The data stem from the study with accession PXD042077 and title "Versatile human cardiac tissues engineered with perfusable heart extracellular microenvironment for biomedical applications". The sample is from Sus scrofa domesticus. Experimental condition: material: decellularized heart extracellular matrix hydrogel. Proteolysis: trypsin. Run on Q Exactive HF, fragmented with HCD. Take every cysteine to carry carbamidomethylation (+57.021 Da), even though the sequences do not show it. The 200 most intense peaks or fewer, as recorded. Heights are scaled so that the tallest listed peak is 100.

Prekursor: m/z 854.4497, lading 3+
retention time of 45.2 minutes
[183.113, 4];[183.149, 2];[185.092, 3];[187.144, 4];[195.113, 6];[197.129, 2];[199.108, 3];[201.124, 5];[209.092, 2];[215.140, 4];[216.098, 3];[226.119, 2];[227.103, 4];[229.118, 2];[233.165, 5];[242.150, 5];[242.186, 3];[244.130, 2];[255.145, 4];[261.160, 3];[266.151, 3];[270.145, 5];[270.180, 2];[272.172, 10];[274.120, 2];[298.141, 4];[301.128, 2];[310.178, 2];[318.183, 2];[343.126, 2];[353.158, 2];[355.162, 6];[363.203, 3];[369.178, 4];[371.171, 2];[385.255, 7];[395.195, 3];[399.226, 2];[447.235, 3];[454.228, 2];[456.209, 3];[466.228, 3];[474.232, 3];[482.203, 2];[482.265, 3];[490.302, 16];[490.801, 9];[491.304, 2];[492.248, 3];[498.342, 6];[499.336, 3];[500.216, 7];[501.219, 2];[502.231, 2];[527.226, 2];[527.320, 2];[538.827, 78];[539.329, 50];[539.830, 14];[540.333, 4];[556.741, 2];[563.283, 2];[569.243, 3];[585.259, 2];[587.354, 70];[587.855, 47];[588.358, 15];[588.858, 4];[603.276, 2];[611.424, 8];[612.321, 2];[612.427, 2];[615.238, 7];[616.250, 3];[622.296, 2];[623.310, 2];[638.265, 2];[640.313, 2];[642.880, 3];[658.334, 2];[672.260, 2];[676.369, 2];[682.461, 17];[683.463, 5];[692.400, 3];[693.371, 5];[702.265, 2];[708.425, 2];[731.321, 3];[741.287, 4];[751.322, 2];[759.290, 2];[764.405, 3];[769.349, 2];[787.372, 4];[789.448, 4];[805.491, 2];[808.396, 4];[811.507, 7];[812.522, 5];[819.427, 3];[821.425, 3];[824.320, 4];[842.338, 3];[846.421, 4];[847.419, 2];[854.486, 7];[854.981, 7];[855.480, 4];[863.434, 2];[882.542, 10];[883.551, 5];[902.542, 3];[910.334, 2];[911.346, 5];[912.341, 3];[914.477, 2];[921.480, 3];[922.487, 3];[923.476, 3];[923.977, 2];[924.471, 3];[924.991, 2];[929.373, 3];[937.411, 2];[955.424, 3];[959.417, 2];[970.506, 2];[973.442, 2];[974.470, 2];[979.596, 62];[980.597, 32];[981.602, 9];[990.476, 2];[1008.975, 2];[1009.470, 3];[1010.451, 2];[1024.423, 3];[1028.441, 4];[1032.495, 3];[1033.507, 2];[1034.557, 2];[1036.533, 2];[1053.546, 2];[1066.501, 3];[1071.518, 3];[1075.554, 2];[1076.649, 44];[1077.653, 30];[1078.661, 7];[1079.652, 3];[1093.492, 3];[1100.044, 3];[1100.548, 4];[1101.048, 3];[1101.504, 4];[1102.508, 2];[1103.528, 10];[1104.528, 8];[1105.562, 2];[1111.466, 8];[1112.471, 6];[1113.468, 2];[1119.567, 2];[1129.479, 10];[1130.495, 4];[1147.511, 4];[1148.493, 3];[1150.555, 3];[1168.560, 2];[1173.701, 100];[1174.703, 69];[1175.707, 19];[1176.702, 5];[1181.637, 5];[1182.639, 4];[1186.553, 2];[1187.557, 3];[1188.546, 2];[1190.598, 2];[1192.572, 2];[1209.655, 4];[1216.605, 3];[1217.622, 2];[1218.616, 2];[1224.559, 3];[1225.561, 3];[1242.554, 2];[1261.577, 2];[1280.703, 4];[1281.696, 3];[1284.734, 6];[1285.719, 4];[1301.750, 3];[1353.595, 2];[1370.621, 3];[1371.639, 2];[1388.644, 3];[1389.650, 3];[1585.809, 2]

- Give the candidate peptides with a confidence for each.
  LSSPSWEDGSTLQPPPAEALLLPR
Assignment confidence: 0.99

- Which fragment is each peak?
  m/z 272.17: y2
m/z 385.26: y3
m/z 498.34: y4
m/z 611.42: y5
m/z 682.46: y6
m/z 811.51: y7
m/z 882.54: y8
m/z 979.60: y9
m/z 490.30: y9++
m/z 1076.65: y10
m/z 538.83: y10++
m/z 1173.70: y11
m/z 587.35: y11++
m/z 1301.75: y12
m/z 201.12: b2
m/z 787.37: b7
m/z 959.42: b9
m/z 1388.64: b13
m/z 255.15: y2-NH3
m/z 1284.73: y12-NH3
m/z 183.11: b2-H2O
m/z 270.15: b3-H2O
m/z 454.23: b5-H2O
m/z 640.31: b6-H2O
m/z 769.35: b7-H2O
m/z 1028.44: b10-H2O
m/z 1129.48: b11-H2O
m/z 1242.55: b12-H2O
m/z 1370.62: b13-H2O
m/z 185.09: SP internal
m/z 187.14: TL-CO internal
m/z 195.11: PP internal
m/z 197.13: TL-H2O internal
m/z 215.14: TL internal
m/z 226.12: QP internal
m/z 242.15: LQ internal
m/z 266.15: PPA internal
m/z 274.12: SW internal
m/z 298.14: PAE internal
m/z 363.20: PPPA internal
m/z 369.18: PAEA internal
m/z 371.17: PSW internal
m/z 395.20: PPAE internal
m/z 466.23: PPAEA internal
m/z 482.27: PAEAL internal
m/z 492.25: PPPAE internal
m/z 500.22: PSWE internal
m/z 563.28: PPPAEA internal
m/z 615.24: PSWED internal
m/z 672.26: PSWEDG internal
m/z 490.80: y9++ 13C
m/z 491.30: y9++ 13C2
m/z 501.22: PSWE internal 13C
m/z 539.33: y10++ 13C
m/z 539.83: y10++ 13C2
m/z 540.33: y10++ 13C3
m/z 587.86: y11++ 13C
m/z 588.36: y11++ 13C2
m/z 588.86: y11++ 13C3
m/z 612.43: y5 13C
m/z 683.46: y6 13C
m/z 883.55: y8 13C
m/z 980.60: y9 13C
m/z 981.60: y9 13C2
m/z 1077.65: y10 13C
m/z 1078.66: y10 13C2
m/z 1174.70: y11 13C
m/z 1175.71: y11 13C2
m/z 1176.70: y11 13C3
m/z 1389.65: b13 13C
Probably mixed in: FLVHDSFWALPEQFLGNKVDSYGGFLHYK (4+), giving b2 261.16, y2 310.18, y3 447.24, b7 846.42, b8 1032.50, b9 1103.53, y10 1186.55